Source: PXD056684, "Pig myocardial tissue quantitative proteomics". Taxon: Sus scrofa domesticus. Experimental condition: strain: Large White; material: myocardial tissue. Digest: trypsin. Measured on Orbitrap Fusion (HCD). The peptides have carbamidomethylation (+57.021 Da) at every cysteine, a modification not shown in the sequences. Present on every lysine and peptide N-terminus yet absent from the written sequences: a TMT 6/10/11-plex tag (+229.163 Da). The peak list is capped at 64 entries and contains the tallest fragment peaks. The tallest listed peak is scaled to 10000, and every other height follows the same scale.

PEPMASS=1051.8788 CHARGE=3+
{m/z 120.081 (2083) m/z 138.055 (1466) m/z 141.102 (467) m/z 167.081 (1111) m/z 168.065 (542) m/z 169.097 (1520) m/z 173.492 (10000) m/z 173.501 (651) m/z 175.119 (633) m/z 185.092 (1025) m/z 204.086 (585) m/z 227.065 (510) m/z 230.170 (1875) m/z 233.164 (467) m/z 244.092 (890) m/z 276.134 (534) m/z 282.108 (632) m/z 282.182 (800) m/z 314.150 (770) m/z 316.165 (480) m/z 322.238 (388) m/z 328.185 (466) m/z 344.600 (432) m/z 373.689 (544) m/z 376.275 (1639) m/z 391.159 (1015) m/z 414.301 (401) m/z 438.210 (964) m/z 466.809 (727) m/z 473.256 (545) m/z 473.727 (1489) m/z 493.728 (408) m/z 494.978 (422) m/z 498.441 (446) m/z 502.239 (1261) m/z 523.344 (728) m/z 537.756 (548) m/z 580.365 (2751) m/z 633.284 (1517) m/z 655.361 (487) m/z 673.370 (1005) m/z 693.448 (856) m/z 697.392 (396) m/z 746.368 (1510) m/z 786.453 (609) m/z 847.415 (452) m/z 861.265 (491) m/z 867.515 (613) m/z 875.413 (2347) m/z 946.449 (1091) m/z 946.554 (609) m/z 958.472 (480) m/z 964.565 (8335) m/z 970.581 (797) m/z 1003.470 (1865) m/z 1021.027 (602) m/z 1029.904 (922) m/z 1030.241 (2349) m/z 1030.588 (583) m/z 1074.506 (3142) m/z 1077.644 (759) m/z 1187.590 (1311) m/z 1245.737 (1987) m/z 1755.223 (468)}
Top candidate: DQCLEAGALFQDPSFPALPSSLGFK - high
Chemical formula: C138[13C]8H223N31[15N]2O42S; Theoretical neutral mass: 3152.6258 Da; Error: -3.6 ppm; Share of listed intensity explained: 56%; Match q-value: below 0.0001; Order not fixed by the main ion series: D1-Q2, F10-F15, P16-A17
Peaks accounted for: 120.081 -> imm. F, 141.102 -> int(PA-28), 167.081 -> int(PS-18), 169.097 -> int(PA), 185.092 -> int(PS), 230.170 -> cleaved tag, 244.092 -> int(QD), 276.134 -> int(FQ), 282.182 -> int(PAL), 316.165 -> int(FPA), 376.275 -> y1, 391.159 -> int(FQD), 473.256 -> b2, 523.344 -> y2, 580.365 -> y3, 633.284 -> b3, 693.448 -> y4, 746.368 -> b4, 847.415 -> a5, 867.515 -> y6, 875.413 -> b5, 946.449 -> b6, 946.554 -> y7-18, 964.565 -> y7, 1003.470 -> b7, 1074.506 -> b8, 1077.644 -> y8, 1187.590 -> b9, 1245.737 -> y10